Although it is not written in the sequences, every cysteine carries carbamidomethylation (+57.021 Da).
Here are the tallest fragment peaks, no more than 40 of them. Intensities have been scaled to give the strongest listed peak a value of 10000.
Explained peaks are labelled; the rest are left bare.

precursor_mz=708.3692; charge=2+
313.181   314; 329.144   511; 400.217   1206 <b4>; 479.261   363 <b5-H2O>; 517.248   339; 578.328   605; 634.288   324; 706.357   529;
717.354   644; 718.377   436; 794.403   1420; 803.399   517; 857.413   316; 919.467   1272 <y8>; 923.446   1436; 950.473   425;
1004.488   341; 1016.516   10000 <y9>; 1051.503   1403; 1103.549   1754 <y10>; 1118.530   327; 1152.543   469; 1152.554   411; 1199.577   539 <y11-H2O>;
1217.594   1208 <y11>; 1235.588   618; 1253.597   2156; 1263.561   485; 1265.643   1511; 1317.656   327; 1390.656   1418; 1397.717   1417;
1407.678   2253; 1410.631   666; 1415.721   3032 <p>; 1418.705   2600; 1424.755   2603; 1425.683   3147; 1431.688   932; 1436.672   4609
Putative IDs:
1. VVNSPPCTTVVSR (very likely, 90%)
Bonds covered: 4 of 12; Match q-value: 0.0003; Protein's organism: Mus musculus; Observed mass: 1414.724 Da; Residues whose order the peaks leave open: P6-R13

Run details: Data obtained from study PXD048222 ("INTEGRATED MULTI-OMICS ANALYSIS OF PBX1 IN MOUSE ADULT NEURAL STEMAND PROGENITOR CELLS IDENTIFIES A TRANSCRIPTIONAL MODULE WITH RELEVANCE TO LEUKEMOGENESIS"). Material from Mus musculus was analysed. Protein cleavage by trypsin. The instrument was timsTOF Pro 2. Fragment m/z values are singly charged equivalents where a charge could be assigned, and as recorded otherwise.